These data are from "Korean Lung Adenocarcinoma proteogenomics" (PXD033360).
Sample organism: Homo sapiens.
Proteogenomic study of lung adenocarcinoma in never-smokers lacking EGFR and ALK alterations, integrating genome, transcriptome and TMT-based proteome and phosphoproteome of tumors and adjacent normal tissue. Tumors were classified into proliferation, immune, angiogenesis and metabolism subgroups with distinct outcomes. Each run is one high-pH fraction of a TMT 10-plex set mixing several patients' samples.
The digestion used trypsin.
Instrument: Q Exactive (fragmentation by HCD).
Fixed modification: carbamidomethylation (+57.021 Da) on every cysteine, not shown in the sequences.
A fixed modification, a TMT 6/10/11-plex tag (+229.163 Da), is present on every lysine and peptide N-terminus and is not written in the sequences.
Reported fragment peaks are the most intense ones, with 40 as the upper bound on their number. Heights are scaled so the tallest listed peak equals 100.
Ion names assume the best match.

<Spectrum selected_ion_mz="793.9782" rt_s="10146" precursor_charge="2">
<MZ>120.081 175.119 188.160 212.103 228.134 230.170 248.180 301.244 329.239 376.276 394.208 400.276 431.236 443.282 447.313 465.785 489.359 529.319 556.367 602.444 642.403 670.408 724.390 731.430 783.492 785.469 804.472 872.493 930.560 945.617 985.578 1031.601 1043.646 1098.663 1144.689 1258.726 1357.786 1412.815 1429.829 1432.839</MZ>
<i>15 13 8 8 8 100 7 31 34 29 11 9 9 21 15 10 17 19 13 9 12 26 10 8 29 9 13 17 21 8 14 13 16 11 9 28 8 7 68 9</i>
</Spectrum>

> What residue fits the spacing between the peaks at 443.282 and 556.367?
Gap 113.085: leucine or isoleucine (L/I), residue mass 113.084.

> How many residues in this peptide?
The peptide has 13 residues.

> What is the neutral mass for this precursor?
Evaluating 2 × (m/z − 1.00728) gives 1585.942 Da.

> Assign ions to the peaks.
120.081 -> imm. F, 175.119 -> y1, 228.134 -> internal-NL, 230.170 -> whole tag, 301.244 -> a1, 329.239 -> b1, 431.236 -> y5, 443.282 -> b2, 556.367 -> b3, 670.408 -> b4, 783.492 -> b5, 785.469 -> precursor-NH3++, 804.472 -> y8, 930.560 -> b6, 1031.601 -> y10, 1043.646 -> b7, 1144.689 -> y11, 1258.726 -> y12

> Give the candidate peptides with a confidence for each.
VNLNIFLLGAAGR [very likely]
Probably mixed in: VAEITELILK [z=2] - 376.276 -> y1, 400.276 -> b2, 489.359 -> y2, 529.319 -> b3, 602.444 -> y3, 642.403 -> b4, 872.493 -> b6, 945.617 -> y6, 985.578 -> b7, 1098.663 -> b8